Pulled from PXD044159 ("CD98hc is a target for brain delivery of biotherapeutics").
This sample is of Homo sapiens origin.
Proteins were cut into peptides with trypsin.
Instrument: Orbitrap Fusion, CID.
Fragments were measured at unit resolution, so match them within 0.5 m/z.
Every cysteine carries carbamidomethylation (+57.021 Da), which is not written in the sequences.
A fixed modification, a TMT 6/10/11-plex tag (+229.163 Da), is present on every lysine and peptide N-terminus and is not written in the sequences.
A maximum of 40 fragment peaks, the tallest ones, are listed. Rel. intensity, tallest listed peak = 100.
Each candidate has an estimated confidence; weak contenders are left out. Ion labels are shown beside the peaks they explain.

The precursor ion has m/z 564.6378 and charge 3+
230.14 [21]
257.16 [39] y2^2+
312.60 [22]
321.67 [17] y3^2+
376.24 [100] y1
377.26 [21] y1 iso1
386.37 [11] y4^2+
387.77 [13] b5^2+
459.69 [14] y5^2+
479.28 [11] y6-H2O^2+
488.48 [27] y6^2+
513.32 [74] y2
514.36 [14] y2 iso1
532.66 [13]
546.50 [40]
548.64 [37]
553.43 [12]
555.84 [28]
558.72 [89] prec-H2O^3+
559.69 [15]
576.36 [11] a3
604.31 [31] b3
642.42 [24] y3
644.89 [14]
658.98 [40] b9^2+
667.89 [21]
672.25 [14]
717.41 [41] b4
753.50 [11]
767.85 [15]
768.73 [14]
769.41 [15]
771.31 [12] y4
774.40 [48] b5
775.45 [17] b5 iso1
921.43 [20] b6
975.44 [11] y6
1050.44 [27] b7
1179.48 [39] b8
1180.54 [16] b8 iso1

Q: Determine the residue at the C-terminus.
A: That is lysine (K).

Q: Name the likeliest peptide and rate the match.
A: GWMIGFEEHK - 99%

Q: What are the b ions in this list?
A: b3, b4, b5, b6, b7, b8 and b9.